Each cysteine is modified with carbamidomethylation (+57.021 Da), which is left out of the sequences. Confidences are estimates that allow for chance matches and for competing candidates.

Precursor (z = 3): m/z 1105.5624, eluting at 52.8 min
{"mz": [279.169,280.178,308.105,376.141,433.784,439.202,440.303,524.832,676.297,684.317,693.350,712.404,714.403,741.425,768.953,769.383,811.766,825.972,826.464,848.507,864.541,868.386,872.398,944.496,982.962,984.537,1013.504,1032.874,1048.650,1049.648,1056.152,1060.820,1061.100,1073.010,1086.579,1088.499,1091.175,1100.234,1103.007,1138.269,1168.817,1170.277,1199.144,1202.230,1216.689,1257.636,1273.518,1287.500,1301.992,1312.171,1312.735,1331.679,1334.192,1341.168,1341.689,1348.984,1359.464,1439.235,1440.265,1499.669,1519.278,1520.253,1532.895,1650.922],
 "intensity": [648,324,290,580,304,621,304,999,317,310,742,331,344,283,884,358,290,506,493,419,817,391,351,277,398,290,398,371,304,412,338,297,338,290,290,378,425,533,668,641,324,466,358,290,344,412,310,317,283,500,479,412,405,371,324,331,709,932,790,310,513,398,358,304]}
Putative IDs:
- AVRLPIVDIAPYDIGGPDQEFGADIGPVCFL | 0.90
PTMs: only the fixed ones
Formula: C152H232N36O45S
Calculated monoisotopic mass: 3313.6693 Da
Precursor mass error: -1.2 ppm
Bond coverage: 9 of 30
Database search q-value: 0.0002
Neutral mass: 3313.665 Da
Order taken from the database: A1-L4, P5-D8, I9-A10, P11-D13, P17-I25, G26-V28, F30-L31
Matched peaks: b10++ = 524.832, b14++ = 768.953, b8+ = 864.541, y2+ = 279.169, y3+ = 439.202, b16++ = 825.972, b25++ = 1312.171, b26-H2O++ = 1331.679, b13++ = 712.404, b4+ = 440.303, b10+ = 1048.650, b16+ = 1650.922

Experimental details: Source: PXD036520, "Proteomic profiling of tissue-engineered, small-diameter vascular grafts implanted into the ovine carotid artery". Sample from Ovis aries. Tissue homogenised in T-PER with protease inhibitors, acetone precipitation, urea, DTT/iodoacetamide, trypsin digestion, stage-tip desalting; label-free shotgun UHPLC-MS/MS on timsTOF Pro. Digestion: trypsin. What were the spectra measured on? timsTOF Pro.